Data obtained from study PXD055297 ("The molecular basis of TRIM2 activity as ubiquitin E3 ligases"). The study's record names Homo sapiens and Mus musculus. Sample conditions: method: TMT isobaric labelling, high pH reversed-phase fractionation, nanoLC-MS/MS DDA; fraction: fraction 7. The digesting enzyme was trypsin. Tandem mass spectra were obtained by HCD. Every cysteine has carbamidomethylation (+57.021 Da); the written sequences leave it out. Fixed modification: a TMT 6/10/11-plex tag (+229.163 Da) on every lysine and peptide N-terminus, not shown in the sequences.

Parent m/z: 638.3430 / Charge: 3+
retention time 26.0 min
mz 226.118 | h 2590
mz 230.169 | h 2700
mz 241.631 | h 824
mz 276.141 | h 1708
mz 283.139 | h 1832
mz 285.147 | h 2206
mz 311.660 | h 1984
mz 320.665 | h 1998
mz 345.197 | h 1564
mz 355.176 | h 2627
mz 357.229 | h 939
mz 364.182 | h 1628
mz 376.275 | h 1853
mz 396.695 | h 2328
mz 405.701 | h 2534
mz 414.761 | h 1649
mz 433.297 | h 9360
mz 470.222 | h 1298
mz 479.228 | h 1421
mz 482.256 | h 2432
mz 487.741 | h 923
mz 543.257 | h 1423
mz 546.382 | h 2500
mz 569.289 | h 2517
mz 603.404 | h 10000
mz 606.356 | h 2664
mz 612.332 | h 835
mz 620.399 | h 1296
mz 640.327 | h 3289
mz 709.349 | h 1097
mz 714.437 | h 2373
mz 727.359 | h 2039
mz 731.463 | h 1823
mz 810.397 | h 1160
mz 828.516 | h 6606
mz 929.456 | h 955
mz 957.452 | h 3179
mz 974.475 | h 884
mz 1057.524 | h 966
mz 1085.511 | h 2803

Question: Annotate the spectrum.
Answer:
376.275 y1 +K
433.297 y2 +G
546.382 y3 +L
603.404 y4 +G
731.463 y5 +Q
828.516 y6 +P
414.761 y6²⁺
345.197 b1 +D
482.256 b2 +H
241.631 b2²⁺
569.289 b3 +S
285.147 b3²⁺
640.327 b4 +A
320.665 b4²⁺
727.359 b5 +S
364.182 b5²⁺
957.452 b7 +TE
479.228 b7²⁺
1085.511 b8 +Q
543.257 b8²⁺
714.437 y5-NH3
276.141 b3-H2O²⁺
311.660 b4-H2O²⁺
709.349 b5-H2O
355.176 b5-H2O²⁺
810.397 b6-H2O
405.701 b6-H2O²⁺
470.222 b7-H2O²⁺
612.332 a4
929.456 a7
226.118 int. QP
283.139 int. PQG
230.169 intact tag

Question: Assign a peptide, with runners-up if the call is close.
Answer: DHSASTEQPQGLGK
ID confidence: confident, 99%

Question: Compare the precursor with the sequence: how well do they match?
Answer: Compared with the calculated m/z (638.3425), the error amounts to +0.8 ppm.

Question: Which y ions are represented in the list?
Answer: y1, y2, y3, y4, y5 and y6.

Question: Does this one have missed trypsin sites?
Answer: Zero.

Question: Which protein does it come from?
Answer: Zinc finger CCCH-type antiviral protein 1-like (Zc3hav1l, Q8BFR1, Mus musculus), residues 259 to 272.